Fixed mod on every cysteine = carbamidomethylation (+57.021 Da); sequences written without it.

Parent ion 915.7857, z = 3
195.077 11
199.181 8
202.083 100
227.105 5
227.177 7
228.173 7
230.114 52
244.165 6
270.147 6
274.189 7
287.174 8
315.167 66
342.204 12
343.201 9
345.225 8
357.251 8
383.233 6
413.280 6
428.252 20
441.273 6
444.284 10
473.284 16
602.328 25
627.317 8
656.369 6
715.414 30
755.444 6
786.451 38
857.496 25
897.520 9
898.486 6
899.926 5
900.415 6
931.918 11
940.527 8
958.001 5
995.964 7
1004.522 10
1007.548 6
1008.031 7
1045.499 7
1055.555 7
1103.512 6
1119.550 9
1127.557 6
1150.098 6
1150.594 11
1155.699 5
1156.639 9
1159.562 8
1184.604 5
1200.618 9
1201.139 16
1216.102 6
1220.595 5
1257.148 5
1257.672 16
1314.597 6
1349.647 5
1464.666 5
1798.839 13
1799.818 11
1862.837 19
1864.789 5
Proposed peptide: SNIILDVKPWDDETDM(ox)AALEQAVR
Conf.: 0.99
Molecular formula: C118H189N31O42S | Share of listed intensity explained: 67% | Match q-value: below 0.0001 | Neutral mass: 2744.335 Da
Identified fragments: y2 +VR at 274.189, y3 +A at 345.225, y4 +Q at 473.284, y5 +E at 602.328, y6 +L at 715.414, y7 +A at 786.451, y8 +A at 857.496, y9 +M(ox) at 1004.522, y10 +D at 1119.550, y11 +T at 1220.595, y12 +E at 1349.647, y13 +D at 1464.666, y16 +PWD at 1862.837, y16^2 at 931.918, y17^2 +K at 995.964, y18^2 +V at 1045.499, y20^2 +LD at 1159.562, y21^2 +I at 1216.102, b2 +SN at 202.083, b3 +I at 315.167, b4 +I at 428.252, b6 +LD at 656.369, b7 +V at 755.444, y9-CH4SO at 940.527, y10-CH4SO at 1055.555, y16-CH4SO at 1798.839, y16-CH4SO^2 at 899.926, y20-CH4SO^2 at 1127.557, a3 at 287.174, internal II-CO at 199.181, internal II at 227.177, internal VK at 228.173, internal ILD at 342.204, internal DVK at 343.201, internal ILDV at 441.273

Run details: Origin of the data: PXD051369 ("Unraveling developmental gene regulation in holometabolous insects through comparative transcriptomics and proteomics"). Taxon: Bombyx mori. Proteins were cut into peptides with trypsin. Fragmentation by HCD; spectra measured on Orbitrap Exploris 480.